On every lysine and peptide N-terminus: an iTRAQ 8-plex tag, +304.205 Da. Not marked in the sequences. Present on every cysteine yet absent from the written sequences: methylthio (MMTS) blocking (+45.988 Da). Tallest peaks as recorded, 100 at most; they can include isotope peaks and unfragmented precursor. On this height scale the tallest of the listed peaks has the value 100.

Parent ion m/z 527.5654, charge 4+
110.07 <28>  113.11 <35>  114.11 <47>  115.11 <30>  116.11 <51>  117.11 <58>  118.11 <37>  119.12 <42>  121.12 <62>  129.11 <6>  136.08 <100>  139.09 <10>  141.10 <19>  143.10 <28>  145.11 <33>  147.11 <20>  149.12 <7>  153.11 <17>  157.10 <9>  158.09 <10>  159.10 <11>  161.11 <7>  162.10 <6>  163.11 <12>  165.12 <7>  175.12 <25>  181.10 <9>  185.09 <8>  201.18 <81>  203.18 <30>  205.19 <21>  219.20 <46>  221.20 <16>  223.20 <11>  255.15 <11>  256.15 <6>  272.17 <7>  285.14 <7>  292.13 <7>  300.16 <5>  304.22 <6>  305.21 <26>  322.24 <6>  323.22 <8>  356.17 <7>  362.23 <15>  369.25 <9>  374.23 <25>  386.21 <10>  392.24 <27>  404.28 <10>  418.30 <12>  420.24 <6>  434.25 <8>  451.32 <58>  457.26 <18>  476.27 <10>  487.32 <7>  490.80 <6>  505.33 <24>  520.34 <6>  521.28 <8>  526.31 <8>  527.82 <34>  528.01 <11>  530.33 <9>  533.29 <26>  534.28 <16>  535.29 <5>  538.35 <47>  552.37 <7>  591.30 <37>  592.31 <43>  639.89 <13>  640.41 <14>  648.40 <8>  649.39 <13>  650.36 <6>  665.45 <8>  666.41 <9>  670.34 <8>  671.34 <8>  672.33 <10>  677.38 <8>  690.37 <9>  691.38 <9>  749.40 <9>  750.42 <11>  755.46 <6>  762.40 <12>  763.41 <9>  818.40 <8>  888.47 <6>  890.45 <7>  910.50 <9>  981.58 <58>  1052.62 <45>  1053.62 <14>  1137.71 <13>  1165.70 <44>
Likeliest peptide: KEDALLYQSK 99%
Modified residues: only the fixed ones; Calculated mass: 2106.2453 Da; Precursor mass error: -6.1 ppm; Matched intensity: 42%; Bond coverage: 8 of 9; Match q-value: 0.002; From protein: Emerin (EMD, P50402); Residues: 79-88; Taxon: Homo sapiens; Measured neutral mass: 2106.232 Da
Labelled peaks: reporter (113.11), reporter (114.11), reporter (115.11), reporter (116.11), reporter (117.11), reporter (118.11), reporter (119.12), reporter (121.12), imm. Y (136.08), b1++ (369.25), y1 (451.32), y2-H2O (520.34), y2 (538.35), b6++ (639.89), y3-H2O (648.40), y3-NH3 (649.39), y3 (666.41), b3 (981.58), b4 (1052.62), b4 M+1 (1053.62), a5 (1137.71), b5 (1165.70)

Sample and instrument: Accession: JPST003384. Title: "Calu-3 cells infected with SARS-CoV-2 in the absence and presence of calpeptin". Biological source: Homo sapiens. Digestion of the proteins employed trypsin. The data come from TripleTOF 5600.